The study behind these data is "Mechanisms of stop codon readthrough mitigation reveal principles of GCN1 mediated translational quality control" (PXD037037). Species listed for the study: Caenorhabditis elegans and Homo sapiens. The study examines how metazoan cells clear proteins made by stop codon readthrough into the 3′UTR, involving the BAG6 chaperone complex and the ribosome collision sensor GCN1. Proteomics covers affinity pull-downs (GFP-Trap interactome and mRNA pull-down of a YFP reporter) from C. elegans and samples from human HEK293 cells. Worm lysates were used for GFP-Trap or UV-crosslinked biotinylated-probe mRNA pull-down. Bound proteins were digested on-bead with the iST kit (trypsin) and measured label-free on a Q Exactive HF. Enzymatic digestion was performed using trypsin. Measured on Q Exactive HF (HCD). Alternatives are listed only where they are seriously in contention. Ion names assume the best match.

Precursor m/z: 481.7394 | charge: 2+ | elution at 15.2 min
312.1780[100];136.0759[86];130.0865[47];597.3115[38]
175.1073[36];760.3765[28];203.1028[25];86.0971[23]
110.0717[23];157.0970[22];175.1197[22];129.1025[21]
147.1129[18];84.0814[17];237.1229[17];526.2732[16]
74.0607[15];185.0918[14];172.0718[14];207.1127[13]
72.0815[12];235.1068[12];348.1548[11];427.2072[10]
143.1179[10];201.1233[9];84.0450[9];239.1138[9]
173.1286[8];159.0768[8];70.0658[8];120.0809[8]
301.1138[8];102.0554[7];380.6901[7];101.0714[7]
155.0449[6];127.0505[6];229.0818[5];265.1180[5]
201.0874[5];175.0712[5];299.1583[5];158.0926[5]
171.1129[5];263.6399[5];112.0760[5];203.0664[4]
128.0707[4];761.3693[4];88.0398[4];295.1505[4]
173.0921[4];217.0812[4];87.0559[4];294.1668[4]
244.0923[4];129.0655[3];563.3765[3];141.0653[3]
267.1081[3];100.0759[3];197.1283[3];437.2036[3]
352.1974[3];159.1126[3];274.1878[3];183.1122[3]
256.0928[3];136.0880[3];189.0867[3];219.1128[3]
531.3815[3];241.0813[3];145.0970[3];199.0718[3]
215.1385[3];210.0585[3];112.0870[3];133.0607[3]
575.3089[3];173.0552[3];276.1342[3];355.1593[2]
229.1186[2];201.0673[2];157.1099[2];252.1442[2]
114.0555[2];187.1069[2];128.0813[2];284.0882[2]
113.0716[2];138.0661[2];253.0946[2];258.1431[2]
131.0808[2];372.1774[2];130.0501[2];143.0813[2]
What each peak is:
175.1197: y1
312.1780: y2
427.2072: y3
526.2732: y4
263.6399: y4++
597.3115: y5
299.1583: y5++
760.3765: y6
380.6901: y6++
203.1028: b2
437.2036: b4
157.1099: y1-H2O
158.0926: y1-NH3
294.1668: y2-H2O
295.1505: y2-NH3
372.1774: y6-NH3++
185.0918: b2-H2O
348.1548: b3-H2O
74.0607: a1
175.1073: a2
143.1179: int. AV-CO
171.1129: int. AV
207.1127: int. YA-CO
235.1068: int. YA
237.1229: int. TY-CO
253.0946: int. DH
265.1180: int. TY
72.0815: immonium V
88.0398: immonium D
110.0717: immonium H
112.0870: immonium R-NH3
136.0759: immonium Y
First choice: TTYAVDHR, 0.99
Formula: C41H63N13O14
From protein: UDP-Glucose Glycoprotein glucosylTransferase (uggt-1, Q9GPA0)
Protein positions: 409-416
Neutral mass: 961.464 Da